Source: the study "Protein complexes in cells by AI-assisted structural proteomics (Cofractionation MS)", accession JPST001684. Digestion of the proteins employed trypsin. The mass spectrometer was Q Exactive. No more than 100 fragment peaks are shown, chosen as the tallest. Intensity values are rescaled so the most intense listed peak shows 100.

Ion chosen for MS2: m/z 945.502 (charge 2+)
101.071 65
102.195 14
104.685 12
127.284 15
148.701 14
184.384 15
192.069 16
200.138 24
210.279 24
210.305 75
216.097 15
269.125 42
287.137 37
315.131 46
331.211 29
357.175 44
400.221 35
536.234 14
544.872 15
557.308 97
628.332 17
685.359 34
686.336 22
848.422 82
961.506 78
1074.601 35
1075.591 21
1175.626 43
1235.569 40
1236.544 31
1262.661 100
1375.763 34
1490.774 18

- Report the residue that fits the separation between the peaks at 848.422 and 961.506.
  Gap of 113.084 observed, consistent with residue mass 113.084 for leucine or isoleucine (L/I).

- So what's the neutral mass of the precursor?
  1888.989 Da = 2 × (m/z − 1.00728).

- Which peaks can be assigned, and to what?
  331.211 is y3 +GVR | 557.308 is y5 +PE | 685.359 is y6 +Q | 848.422 is y7 +Y | 961.506 is y8 +L | 1074.601 is y9 +L | 1175.626 is y10 +T | 1262.661 is y11 +S | 1375.763 is y12 +L | 1490.774 is y13 +D | 287.137 is b3 +ASQ | 400.221 is b4 +L | 628.332 is b6 +DL | 269.125 is b3-H2O | 216.097 is internal-SQ | 357.175 is internal-QLD | 101.071 is immonium Q

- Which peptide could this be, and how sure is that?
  {"ASQLDLSTLLYQPEGVR": "firm, 99%"}

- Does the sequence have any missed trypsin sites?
  Count: 0.

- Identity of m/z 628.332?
  It is b6 at m/z 628.332: the first 6 residues (ASQLDL), charge 1+.

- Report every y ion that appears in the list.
  y3, y5, y6, y7, y8, y9, y10, y11, y12 and y13.

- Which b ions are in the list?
  b3, b4 and b6.